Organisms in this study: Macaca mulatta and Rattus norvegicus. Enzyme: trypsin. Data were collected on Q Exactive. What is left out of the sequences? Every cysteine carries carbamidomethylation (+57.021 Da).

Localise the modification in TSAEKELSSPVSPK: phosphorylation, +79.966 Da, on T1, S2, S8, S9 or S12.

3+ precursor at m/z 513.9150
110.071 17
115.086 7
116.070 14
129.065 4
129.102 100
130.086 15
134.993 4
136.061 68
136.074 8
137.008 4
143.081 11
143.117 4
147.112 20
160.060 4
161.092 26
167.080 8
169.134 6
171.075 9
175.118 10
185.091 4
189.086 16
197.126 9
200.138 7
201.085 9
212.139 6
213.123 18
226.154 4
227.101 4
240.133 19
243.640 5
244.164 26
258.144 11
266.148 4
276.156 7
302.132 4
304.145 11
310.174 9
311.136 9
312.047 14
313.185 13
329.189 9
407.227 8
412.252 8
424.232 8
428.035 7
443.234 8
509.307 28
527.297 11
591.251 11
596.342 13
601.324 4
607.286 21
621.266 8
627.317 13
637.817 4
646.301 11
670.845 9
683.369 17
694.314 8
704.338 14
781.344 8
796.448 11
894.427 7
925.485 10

Take y5^2+ at 304.145 and y5 at 607.286: this evidence fits S12 and not S9. Agreement with y5^2+ at 304.145, y5 at 607.286 and y6 at 694.314 is found for S12 but not for S8. Looking at b2 at 189.086, y5 at 607.286 and b6 at 646.301, the match is with S12, not with S2. The site turns out to be S12: TSAEKELSSPVS[Phospho]PK.

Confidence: 99%
Peak assignments: y1 = 147.112, y2 = 244.164, y5 = 607.286, y5^2+ = 304.145, y6 = 694.314, y7 = 781.344, y8 = 894.427, b2 = 189.086, b6 = 646.301, y1-H2O = 129.102, y1-NH3 = 130.086, y2-H2O = 226.154, y3-H3PO4 = 313.185, y4-H3PO4 = 412.252, y5-H3PO4 = 509.307, y6-H3PO4 = 596.342, y7-H3PO4 = 683.369, y8-H3PO4 = 796.448, y10-H3PO4^2+ = 527.297, b2-H2O = 171.075, a2 = 161.092